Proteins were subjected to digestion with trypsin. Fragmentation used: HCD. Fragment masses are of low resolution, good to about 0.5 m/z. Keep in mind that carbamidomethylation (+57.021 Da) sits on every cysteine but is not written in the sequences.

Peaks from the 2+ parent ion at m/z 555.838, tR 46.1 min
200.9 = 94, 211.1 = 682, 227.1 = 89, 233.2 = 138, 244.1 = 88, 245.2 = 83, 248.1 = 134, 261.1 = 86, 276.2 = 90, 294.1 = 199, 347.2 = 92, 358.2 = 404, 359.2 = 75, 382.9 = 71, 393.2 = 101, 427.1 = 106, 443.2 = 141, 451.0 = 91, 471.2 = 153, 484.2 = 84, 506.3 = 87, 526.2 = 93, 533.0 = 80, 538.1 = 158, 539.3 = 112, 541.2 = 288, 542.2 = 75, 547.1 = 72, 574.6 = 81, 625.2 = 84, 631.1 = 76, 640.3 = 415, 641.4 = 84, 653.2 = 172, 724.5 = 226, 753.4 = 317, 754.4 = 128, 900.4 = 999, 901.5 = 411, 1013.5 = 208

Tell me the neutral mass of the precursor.
(m/z − 1.00728) × 2 = 1109.661 Da.

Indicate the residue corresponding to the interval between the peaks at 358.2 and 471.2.
They sit 113.0 apart, and that matches leucine or isoleucine (L/I) (residue mass 113.1).

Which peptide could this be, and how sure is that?
PIFIVGHVTK, probability 99%

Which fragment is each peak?
248.1: y2; 347.2: y3; 484.2: y4; 541.2: y5; 640.3: y6; 753.4: y7; 900.4: y8; 451.0: y8 2+; 1013.5: y9; 211.1: b2; 358.2: b3; 471.2: b4; 382.9: b7 2+; 443.2: a4; 547.1: prec-H2O 2+; 359.2: b3 isotope; 542.2: y5 isotope; 641.4: y6 isotope; 754.4: y7 isotope; 901.5: y8 isotope

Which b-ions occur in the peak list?
b2, b3, b4 and b7.